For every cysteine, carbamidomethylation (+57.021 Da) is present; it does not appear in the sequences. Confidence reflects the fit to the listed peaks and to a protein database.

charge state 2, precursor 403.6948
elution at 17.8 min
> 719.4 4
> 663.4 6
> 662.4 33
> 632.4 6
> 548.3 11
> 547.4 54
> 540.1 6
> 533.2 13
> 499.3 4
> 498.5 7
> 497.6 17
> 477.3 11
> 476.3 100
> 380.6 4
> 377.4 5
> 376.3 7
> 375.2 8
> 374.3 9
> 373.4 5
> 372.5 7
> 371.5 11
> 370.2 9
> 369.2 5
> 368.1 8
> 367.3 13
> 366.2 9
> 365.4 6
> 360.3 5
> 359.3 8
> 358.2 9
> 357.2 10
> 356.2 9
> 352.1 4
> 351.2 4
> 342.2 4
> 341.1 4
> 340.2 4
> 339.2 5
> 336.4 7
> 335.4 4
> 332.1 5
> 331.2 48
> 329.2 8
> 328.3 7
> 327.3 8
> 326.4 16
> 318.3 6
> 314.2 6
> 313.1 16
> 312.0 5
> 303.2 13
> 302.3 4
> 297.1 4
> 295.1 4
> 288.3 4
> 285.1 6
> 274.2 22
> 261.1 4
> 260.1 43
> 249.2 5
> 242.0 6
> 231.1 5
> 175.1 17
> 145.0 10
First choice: SGDAAMVR
Probability correct: 0.99
PTMs: none
Formula: C31H55N11O12S
Mass error: -0.2 ppm
Intensity explained: 57%
Protein match: Elongation factor 1-alpha (Ef-1-alpha) (TCDM_04654, V5DGZ5)
Protein's organism: Trypanosoma cruzi
Precursor neutral mass: 805.375 Da
Residues the ladder does not order: A5-M6
Peaks accounted for:
mz,ion
476.3,y(4)
547.4,y(5)
331.2,b(4)
260.1,b(3)
662.4,y(6)
274.2,y(2)
175.1,y(1)
313.1,b(4)-H2O
303.2,a(4)
533.2,b(6)
548.3,y(5) isotope
477.3,y(4) isotope
145.0,b(2)
663.4,y(6) isotope
242.0,b(3)-H2O
632.4,b(7)
719.4,y(7)

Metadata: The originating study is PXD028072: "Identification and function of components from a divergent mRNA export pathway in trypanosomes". Derived from Trypanosoma cruzi Dm28c. Experimental condition: strain: Dm28c; genotype: wild type. Digestion enzyme: trypsin. MS used: LTQ Orbitrap XL ETD. Fragment m/z values are accurate only to about 0.5.